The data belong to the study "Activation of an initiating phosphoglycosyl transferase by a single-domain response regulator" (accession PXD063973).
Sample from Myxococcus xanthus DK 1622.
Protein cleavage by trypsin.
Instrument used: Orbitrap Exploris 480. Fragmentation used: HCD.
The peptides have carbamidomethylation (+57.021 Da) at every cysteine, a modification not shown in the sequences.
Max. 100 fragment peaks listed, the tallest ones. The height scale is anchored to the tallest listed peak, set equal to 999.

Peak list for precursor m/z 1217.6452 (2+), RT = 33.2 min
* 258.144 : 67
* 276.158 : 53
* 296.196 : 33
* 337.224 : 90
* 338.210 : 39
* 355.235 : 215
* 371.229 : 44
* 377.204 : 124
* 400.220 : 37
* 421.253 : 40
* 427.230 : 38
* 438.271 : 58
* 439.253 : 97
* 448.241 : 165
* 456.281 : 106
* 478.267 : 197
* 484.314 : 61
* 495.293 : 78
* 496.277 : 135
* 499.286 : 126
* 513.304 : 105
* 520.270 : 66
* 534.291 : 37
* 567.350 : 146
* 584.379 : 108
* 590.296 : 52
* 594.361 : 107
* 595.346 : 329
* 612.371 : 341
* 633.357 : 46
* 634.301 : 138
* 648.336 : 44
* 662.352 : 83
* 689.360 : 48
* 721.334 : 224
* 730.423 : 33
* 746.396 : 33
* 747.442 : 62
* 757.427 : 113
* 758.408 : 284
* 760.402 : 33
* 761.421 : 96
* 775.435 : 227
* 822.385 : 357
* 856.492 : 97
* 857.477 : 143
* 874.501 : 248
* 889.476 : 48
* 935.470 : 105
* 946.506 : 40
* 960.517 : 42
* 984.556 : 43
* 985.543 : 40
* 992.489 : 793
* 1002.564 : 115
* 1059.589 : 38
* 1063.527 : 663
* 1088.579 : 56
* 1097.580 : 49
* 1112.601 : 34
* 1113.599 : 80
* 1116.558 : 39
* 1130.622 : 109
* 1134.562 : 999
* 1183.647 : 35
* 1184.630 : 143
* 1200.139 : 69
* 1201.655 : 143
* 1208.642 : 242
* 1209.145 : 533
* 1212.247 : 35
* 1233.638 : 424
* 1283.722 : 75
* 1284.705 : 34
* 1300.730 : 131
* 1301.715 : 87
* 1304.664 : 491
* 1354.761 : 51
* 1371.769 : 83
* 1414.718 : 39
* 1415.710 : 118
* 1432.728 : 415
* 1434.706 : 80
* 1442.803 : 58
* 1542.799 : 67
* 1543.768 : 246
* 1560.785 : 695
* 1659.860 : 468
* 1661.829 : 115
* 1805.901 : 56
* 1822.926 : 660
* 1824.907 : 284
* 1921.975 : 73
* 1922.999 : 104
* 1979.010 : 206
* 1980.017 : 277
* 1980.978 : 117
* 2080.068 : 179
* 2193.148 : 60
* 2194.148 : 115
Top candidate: QILTGVYVQQAVAAGLTSGEATEK
Confidence: 99%
Chemical formula: C106H176N28O37
Monoisotopic mass: 2433.2751 Da
Backbone bonds with an ion: 20 of 23
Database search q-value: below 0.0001
Species: Myxococcus xanthus
Precursor neutral mass: 2433.276 Da
Peaks accounted for:
- 258.144: y2-H2O+
- 276.158: y2+
- 337.224: b3-H2O+
- 338.210: b3-NH3+
- 355.235: b3+
- 371.229: internal-LTGV
- 377.204: y3+
- 427.230: internal-VQQA
- 438.271: b4-H2O+
- 439.253: b4-NH3+
- 448.241: y4+
- 456.281: b4+
- 495.293: b5-H2O+
- 496.277: b5-NH3+
- 513.304: b5+
- 584.379: a6+
- 594.361: b6-H2O+
- 595.346: b6-NH3+
- 612.371: b6+
- 634.301: y6+
- 721.334: y7+
- 747.442: a7+
- 757.427: b7-H2O+
- 758.408: b7-NH3+
- 775.435: b7+
- 822.385: y8+
- 856.492: b8-H2O+
- 857.477: b8-NH3+
- 874.501: b8+
- 935.470: y9+
- 984.556: b9-H2O+
- 985.543: b9-NH3+
- 992.489: y10+
- 1002.564: b9+
- 1063.527: y11+
- 1112.601: b10-H2O+
- 1113.599: b10-NH3+
- 1116.558: y12-H2O+
- 1130.622: b10+
- 1134.562: y12+
- 1183.647: b11-H2O+
- 1184.630: b11-NH3+
- 1201.655: b11+
- 1208.642: precursor-H2O++
- 1209.145: precursor-NH3++
- 1233.638: y13+
- 1300.730: b12+
- 1304.664: y14+
- 1371.769: b13+
- 1414.718: y15-H2O+
- 1415.710: y15-NH3+
- 1432.728: y15+
- 1442.803: b14+
- 1543.768: y16-NH3+
- 1560.785: y16+
- 1659.860: y17+
- 1805.901: y18-NH3+
- 1822.926: y18+
- 1921.975: y19+
- 1979.010: y20+
- 1980.017: y20+ isotope
- 2080.068: y21+
- 2193.148: y22+
- 2194.148: y22+ isotope